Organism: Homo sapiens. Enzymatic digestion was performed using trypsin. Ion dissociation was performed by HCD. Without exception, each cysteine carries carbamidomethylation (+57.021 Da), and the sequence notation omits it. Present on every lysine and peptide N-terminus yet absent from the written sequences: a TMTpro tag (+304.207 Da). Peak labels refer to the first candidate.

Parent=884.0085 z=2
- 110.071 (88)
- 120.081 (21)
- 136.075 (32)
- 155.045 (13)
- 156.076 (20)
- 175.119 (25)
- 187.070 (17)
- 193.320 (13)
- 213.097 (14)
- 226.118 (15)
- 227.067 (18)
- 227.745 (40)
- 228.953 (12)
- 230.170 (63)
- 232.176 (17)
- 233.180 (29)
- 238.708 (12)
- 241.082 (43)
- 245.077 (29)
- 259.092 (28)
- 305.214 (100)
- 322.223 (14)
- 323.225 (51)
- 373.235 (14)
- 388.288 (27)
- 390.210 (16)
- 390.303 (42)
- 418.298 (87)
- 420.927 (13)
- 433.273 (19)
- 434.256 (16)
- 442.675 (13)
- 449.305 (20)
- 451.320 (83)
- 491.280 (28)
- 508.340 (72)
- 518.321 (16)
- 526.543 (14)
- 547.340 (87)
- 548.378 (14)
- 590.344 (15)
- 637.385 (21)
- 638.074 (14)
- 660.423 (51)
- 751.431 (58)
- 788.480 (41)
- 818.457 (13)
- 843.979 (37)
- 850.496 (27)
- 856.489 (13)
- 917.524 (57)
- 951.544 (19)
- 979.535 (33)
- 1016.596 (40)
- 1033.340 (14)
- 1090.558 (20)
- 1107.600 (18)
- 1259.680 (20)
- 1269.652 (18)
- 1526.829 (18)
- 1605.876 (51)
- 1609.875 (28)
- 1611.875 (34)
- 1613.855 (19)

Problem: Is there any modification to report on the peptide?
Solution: No, none.

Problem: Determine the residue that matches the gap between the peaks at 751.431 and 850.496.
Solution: The difference is 99.065, which corresponds to valine (V), residue mass 99.068.

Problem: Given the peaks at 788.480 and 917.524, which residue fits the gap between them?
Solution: The residue mass of glutamate (E) is 129.043, which matches the gap of 129.044.

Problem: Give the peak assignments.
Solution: y_1 = 451.320 | y_2 = 508.340 | y_3 = 637.385 | y_4 = 751.431 | y_5 = 850.496 | y_6 = 979.535 | y_7 = 1107.600 | b_1 = 418.298 | b_2 = 547.340 | b_3 = 660.423 | b_4 = 788.480 | b_5 = 917.524 | b_6 = 1016.596 | b_8 = 1259.680 | y_7-NH3 = 1090.558 | a_1 = 390.303 | cleaved tag = 305.214

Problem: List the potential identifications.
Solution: IEIQEVNEGK
Confidence: 99%

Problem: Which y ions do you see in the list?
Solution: y1, y2, y3, y4, y5, y6 and y7.

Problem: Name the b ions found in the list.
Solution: b1, b2, b3, b4, b5, b6 and b8.

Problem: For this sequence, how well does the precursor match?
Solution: The error is -2.6 ppm, given a calculated m/z of 884.0108.

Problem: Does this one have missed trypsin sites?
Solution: Missed cleavages: none.